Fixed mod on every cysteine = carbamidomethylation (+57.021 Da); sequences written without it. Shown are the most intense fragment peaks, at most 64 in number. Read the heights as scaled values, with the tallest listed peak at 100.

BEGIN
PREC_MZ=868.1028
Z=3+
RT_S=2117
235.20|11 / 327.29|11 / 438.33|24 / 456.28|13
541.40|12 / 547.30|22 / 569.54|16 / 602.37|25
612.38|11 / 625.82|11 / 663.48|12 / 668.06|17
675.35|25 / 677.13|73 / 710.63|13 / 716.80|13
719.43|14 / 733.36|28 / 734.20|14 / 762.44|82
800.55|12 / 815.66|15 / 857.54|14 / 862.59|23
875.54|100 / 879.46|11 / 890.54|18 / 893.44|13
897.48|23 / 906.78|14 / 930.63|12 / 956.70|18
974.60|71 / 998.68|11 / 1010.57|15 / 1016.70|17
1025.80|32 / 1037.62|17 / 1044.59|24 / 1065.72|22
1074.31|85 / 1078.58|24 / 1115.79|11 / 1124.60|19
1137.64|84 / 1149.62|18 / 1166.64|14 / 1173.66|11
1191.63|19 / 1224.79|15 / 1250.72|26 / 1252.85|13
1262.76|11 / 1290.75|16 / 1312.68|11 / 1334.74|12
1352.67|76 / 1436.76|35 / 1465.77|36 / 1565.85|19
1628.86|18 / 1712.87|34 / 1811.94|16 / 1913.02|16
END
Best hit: PGSITPHTVFEGEIYVLSKEEGGR
Reliability: 0.90
PTMs: none; Chemical formula: C116H180N30O38; Intensity explained: 73%; Measured neutral mass: 2601.287 Da; Stretches of unproven order: P1-G2, S3-I4, E20-R24
Peaks accounted for: {"327.29": "a4", "438.33": "b5-18 or y8(2+)", "456.28": "b5", "547.30": "y5", "569.54": "y10(2+)", "612.38": "b12(2+)", "625.82": "y11(2+)", "668.06": "b13-18(2+)", "675.35": "y6", "677.13": "b13(2+)", "716.80": "y19(3+)", "733.36": "b14(2+)", "762.44": "y7", "875.54": "y8", "890.54": "b9", "897.48": "y16-18(2+)", "906.78": "y16(2+)", "974.60": "y9", "1016.70": "y18-18(2+)", "1025.80": "y18(2+)", "1037.62": "b10", "1074.31": "y19(2+)", "1115.79": "y20-18(2+)", "1124.60": "y20(2+)", "1137.64": "y10", "1166.64": "b11", "1224.79": "y22(2+)", "1250.72": "y11", "1352.67": "b13", "1436.76": "y13", "1465.77": "b14", "1565.85": "y14", "1628.86": "b15", "1712.87": "y15", "1811.94": "y16", "1913.02": "y17"}

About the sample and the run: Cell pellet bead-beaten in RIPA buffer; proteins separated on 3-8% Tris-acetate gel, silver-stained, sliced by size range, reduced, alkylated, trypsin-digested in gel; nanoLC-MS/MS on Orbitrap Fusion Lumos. The sample: run type: fraction series; organism: Candidatus Nanohaloarchaeum antarcticus with Halorubrum lacusprofundi (enrichment co-culture); material: cells (whole cell protein extract); extract: SDS-PAGE gel slice, in-gel trypsin digest; fraction: gel slice below 52 kDa. The proteins had been digested by trypsin. Instrument: Orbitrap Fusion Lumos. The fragment scans are low resolution (about ±0.5 m/z).